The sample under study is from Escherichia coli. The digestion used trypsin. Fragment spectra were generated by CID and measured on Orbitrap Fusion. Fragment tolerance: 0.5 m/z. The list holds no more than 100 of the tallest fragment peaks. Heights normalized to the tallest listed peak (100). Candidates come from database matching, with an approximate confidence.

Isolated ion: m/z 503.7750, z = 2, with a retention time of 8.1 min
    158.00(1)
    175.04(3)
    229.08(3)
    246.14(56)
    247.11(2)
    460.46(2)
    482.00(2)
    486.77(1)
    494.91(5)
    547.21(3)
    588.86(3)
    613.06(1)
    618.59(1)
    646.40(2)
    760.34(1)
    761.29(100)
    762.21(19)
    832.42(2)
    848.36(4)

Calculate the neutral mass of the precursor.
A neutral mass of 1005.535 Da follows from (m/z − 1.00728) × 2.

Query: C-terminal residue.
R, arginine.

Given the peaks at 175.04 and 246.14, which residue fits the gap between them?
The residue matching the gap of 71.10 is alanine (A), residue mass 71.04.

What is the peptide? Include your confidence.
* [+229.1629]-STEVDAR	0.99

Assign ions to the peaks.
[(175.04, "y1"), (229.08, "y2-NH3"), (246.14, "y2"), (494.91, "precursor-H2O^2"), (547.21, "b3"), (646.40, "b4"), (761.29, "b5"), (762.21, "b5+i"), (832.42, "b6")]

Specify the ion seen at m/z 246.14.
The m/z 246.14 peak is y2, meaning the last 2 residues (AR), charge 1+.